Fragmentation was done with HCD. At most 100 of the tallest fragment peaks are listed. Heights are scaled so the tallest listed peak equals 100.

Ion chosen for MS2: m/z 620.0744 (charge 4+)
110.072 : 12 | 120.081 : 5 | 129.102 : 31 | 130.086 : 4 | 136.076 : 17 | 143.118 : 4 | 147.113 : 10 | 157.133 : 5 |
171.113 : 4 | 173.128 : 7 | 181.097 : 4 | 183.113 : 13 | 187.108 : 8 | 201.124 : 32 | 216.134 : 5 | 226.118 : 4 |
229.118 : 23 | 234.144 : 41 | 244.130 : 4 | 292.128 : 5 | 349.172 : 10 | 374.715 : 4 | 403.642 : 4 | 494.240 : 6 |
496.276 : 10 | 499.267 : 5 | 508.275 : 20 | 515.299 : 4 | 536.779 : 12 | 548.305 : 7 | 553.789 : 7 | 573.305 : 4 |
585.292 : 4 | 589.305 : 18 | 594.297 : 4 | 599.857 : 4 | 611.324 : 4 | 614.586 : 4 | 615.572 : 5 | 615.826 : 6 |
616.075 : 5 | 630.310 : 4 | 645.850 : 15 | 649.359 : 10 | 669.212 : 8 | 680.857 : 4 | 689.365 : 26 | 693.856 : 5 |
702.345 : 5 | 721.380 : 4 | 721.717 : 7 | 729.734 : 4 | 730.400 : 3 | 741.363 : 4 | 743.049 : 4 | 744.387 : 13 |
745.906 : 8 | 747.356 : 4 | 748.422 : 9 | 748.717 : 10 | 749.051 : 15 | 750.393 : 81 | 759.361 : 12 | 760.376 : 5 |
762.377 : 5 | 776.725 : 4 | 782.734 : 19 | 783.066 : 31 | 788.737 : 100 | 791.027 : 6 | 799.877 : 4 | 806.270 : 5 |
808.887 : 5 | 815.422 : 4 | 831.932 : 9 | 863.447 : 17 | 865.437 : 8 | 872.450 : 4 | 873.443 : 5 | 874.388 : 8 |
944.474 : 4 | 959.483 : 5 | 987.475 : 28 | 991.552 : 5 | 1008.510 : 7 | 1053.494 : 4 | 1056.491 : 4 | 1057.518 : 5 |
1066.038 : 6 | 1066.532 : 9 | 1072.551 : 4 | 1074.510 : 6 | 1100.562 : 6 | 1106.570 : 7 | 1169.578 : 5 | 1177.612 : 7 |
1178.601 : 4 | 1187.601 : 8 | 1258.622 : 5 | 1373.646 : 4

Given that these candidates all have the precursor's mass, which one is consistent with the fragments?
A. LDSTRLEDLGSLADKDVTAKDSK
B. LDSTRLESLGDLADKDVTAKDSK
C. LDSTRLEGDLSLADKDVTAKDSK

The answer is LDSTRLEGDLSLADKDVTAKDSK, option C. Totals of matched b and y ions: 28 for A, 29 for B and 32 for C.

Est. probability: 0.99
Peak assignments: y1 = 147.113, y2 = 234.144, y3 = 349.172, y5 = 548.305, y6 = 649.359, y7 = 748.422, y7(2+) = 374.715, y8 = 863.447, y9 = 991.552, y9(2+) = 496.276, y10 = 1106.570, y10(2+) = 553.789, y11 = 1177.612, y11(2+) = 589.305, y12(2+) = 645.850, y13(2+) = 689.365, y14(2+) = 745.906, y16(2+) = 831.932, y20(3+) = 721.380, y21(3+) = 750.393, y22(3+) = 788.737, b2 = 229.118, b5 = 573.305, b7 = 815.422, b8 = 872.450, b9 = 987.475, b9(2+) = 494.240, b10 = 1100.562, b11 = 1187.601, b11(2+) = 594.297, b16(2+) = 865.437, b21(3+) = 748.717, y1-H2O = 129.102, y1-NH3 = 130.086, y2-H2O = 216.134, y13-NH3(2+) = 680.857, y18-NH3(2+) = 944.474, y20-H2O(2+) = 1072.551, b11-H2O = 1169.578, b11-H2O(2+) = 585.292, a2 = 201.124, a9 = 959.483, p-H2O(4+) = 615.572, p-NH3(4+) = 615.826, int(DK) = 244.130, p-NH3(4+) M+1 = 616.075, y20(3+) M+1 = 721.717, b21(3+) M+1 = 749.051